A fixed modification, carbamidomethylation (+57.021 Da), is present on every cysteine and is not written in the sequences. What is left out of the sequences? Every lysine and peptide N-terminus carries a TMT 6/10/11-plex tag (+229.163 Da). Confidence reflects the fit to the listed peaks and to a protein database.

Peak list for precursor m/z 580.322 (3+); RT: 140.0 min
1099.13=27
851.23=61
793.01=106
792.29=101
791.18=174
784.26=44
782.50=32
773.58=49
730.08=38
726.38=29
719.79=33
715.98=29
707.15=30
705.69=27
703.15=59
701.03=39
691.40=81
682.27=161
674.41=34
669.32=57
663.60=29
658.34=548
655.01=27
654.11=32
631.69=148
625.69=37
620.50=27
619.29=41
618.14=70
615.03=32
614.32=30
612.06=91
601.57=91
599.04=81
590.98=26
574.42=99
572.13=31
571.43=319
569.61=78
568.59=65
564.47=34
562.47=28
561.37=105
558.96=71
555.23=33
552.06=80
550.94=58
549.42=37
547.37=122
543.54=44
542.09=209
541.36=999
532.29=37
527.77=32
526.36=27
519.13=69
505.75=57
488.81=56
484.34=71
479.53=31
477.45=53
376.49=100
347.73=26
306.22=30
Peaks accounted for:
y7^2+: 541.36
y8^2+: 599.04
b4: 658.34
b8^2+: 561.37
b10^2+: 682.27
precursor-H2O^3+: 574.42
Rank 1: ALEDLAQELEK, carrying a sodium ion in place of a proton (+21.982 Da) at an undetermined site
Probability correct: 0.90
Organism: Mus musculus; Neutral mass: 1737.944 Da

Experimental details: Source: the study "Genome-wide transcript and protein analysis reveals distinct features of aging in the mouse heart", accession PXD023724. This sample is of Mus musculus origin. Experimental condition: strain: Diversity Outbred; material: heart; mixed in run: 10 mice of ages 6, 12 and 18 months, both sexes. Digestion enzyme: trypsin. The peptide ions were fragmented by CID; the mass spectrometer was Orbitrap Fusion. MS2 resolution: low (0.5 m/z tolerance).